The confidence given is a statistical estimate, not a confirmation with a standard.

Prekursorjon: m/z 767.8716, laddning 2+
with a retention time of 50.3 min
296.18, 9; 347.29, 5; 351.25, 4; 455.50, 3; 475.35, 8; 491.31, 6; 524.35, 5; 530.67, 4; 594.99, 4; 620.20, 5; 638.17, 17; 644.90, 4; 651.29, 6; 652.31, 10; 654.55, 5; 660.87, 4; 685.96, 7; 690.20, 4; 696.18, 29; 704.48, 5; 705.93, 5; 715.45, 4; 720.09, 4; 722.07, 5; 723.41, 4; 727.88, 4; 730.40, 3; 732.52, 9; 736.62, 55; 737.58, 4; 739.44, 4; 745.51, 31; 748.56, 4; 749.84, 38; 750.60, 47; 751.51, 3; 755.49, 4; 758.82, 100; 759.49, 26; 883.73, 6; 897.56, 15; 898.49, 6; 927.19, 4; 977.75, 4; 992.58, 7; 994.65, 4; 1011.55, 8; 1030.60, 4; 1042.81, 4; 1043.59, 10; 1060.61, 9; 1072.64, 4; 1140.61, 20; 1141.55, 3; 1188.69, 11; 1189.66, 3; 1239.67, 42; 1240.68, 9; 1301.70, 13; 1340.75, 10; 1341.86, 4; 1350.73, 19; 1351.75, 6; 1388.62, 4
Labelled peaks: 347.29 y3 +LSK | 475.35 y4 +Q | 1011.55 y8 | 1140.61 y9 +E | 1239.67 y10 +V | 1340.75 y11 +T | 296.18 b2 +(cam)-HT | 524.35 b4 +VE | 652.31 b5 +Q | 897.56 b7 +NM | 1060.61 b8 +Y | 1188.69 b9 +Q | 1301.70 b10 +L | 1388.62 b11 +S | 1043.59 b8-NH3 | 758.82 precursor-H2O^2+ | 898.49 b7 isotope | 1141.55 y9 isotope | 1189.66 b9 isotope | 1240.68 y10 isotope | 1341.86 y11 isotope
Top hit: (cam)-HTVEQNMYQLSK, 50% / H(cam)TVEQNMYQLSK, 40%
Species: Bacillus subtilis
Measured neutral mass: 1533.729 Da

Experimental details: The sample was taken from Bacillus subtilis subsp. subtilis str. 168. Sample conditions: strain: 168 trp+; material: cells; extract: trypsin digest; method: LTQ Orbitrap Elite, CID. The protease used was trypsin. These are CID spectra. Expect fragment mass errors of up to 0.5 m/z.